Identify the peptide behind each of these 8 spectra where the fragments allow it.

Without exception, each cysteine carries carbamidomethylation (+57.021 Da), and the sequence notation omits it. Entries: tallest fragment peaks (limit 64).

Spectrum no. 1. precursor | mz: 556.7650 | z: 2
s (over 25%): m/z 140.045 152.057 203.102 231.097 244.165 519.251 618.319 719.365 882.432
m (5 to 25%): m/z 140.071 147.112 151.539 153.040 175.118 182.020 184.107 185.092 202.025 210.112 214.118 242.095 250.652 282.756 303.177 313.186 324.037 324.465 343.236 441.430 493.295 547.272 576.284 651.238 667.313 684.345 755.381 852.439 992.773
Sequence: TEYTVSEQR 99%
PTMs: none | Monoisotopic mass: 1111.5146 Da | Share of listed intensity explained: 44% | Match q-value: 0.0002 | Species: Caenorhabditis elegans | Neutral mass: 1111.515 Da
Fragment matches: 175.118 -> y1+ | 303.177 -> y2+ | 519.251 -> y4+ | 618.319 -> y5+ | 719.365 -> y6+ | 882.432 -> y7+ | 231.097 -> b2+ | 203.102 -> a2+

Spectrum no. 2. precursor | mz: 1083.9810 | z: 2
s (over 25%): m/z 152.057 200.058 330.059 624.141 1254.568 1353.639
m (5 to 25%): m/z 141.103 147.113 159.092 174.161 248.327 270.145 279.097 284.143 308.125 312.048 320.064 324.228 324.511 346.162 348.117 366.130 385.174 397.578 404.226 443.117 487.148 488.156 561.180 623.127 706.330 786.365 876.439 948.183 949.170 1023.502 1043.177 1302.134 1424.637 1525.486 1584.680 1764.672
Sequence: SGYFQCAVCAFGIESEVDK 90%
PTMs: only the fixed ones | Monoisotopic mass: 2165.9398 Da | Share of listed intensity explained: 17% | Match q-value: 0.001 | Species: Caenorhabditis elegans | Neutral mass: 2165.947 Da
Fragment matches: 147.113 -> y1+ | 706.330 -> y6+ | 876.439 -> y8+ | 1023.502 -> y9+ | 1254.568 -> y11+ | 1353.639 -> y12+ | 308.125 -> b3+

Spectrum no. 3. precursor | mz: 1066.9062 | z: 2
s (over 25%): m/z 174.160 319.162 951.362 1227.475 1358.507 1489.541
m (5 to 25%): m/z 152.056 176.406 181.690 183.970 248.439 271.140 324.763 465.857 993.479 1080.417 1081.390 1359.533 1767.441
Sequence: AAQDEEMMFEDEDSWDGK 90%
PTMs: none | Monoisotopic mass: 2131.7987 Da | Share of listed intensity explained: 55% | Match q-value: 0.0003 | Species: Caenorhabditis elegans | Neutral mass: 2131.798 Da
Fragment matches: 319.162 -> y3+ | 951.362 -> y8+ | 1080.417 -> y9+ | 1227.475 -> y10+ | 1358.507 -> y11+ | 1489.541 -> y12+ | 271.140 -> b3+

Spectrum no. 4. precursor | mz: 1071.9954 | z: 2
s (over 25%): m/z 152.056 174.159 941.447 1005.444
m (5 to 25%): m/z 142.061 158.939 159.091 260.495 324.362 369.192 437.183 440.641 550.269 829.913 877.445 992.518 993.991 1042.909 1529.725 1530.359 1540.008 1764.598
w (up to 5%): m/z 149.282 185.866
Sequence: SYWLSTSEAIPM(+15.99)M(+15.99)PVNER 60%
Neutral mass: 2141.976 Da
Fragment matches: 1005.444 -> y8+ | 437.183 -> b3+ | 550.269 -> b4+ | 941.447 -> y8-CH4SO+ | 1529.725 -> y14-CH4SO+ | 159.091 -> imm(W)

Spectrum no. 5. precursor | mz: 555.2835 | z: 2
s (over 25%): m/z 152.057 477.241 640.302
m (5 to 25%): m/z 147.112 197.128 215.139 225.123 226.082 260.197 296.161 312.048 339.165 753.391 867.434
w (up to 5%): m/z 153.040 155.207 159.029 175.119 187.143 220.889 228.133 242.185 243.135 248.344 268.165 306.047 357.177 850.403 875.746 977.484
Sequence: ELNLYSTNR 99%
PTMs: none | Monoisotopic mass: 1108.5513 Da | Share of listed intensity explained: 41% | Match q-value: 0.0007 | Species: Caenorhabditis elegans | Neutral mass: 1108.552 Da
Fragment matches: 175.119 -> y1+ | 477.241 -> y4+ | 640.302 -> y5+ | 753.391 -> y6+ | 867.434 -> y7+ | 243.135 -> b2+ | 357.177 -> b3+ | 850.403 -> y7-NH3+ | 225.123 -> b2-H2O+ | 339.165 -> b3-H2O+ | 215.139 -> a2+ | 228.133 -> int LN

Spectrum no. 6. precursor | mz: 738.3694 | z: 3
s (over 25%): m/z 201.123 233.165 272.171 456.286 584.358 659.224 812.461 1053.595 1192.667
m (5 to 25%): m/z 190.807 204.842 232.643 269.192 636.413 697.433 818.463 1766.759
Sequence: LFQDEQHDLFQDLQALPR 90%
PTMs: none | Monoisotopic mass: 2212.0913 Da | Share of listed intensity explained: 25% | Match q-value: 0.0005 | Neutral mass: 2212.086 Da
Fragment matches: 272.171 -> y2+ | 456.286 -> y4+ | 697.433 -> y6+ | 812.461 -> y7+ | 233.165 -> a2+

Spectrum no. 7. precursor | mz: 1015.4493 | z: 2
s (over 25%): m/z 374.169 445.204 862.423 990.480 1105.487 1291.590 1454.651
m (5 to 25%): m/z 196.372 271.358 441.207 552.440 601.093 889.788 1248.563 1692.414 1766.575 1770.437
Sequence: APFEMYWDGAPEFQWR 90%
PTMs: none | Monoisotopic mass: 2028.8829 Da | Share of listed intensity explained: 59% | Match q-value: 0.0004 | Species: Caenorhabditis elegans | Neutral mass: 2028.884 Da
Fragment matches: 862.423 -> y6+ | 990.480 -> y8+ | 1291.590 -> y10+ | 1454.651 -> y11+ | 445.204 -> b4+ | 374.169 -> int PFE

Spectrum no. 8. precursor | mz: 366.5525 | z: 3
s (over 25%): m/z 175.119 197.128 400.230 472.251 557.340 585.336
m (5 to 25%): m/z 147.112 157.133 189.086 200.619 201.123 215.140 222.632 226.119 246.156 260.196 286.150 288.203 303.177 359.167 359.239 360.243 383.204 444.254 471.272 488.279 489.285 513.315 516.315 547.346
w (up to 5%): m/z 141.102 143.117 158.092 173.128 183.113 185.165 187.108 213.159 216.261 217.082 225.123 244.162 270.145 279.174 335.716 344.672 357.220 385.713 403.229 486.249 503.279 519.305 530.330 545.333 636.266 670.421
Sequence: SRDIIIPQR 99%
PTMs: none | Monoisotopic mass: 1096.6353 Da | Share of listed intensity explained: 60% | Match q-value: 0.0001 | Species: Caenorhabditis elegans | Neutral mass: 1096.636 Da
Fragment matches: 175.119 -> y1+ | 303.177 -> y2+ | 400.230 -> y3+ | 200.619 -> y3++ | 513.315 -> y4+ | 359.167 -> b3+ | 472.251 -> b4+ | 585.336 -> b5+ | 158.092 -> y1-NH3+ | 286.150 -> y2-NH3+ | 383.204 -> y3-NH3+ | 444.254 -> a4+ | 557.340 -> a5+ | 226.119 -> int PQ

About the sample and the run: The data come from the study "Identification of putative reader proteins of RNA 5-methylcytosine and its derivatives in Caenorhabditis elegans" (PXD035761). The sample was sourced from Caenorhabditis elegans. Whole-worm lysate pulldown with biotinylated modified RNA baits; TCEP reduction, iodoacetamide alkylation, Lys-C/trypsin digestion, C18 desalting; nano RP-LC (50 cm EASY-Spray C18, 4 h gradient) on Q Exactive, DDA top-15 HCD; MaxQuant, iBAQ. For digestion, trypsin was used. Data were collected on Q Exactive. The peak lists were processed by MaxQuant, which moves fragments of known charge to their 1+ m/z.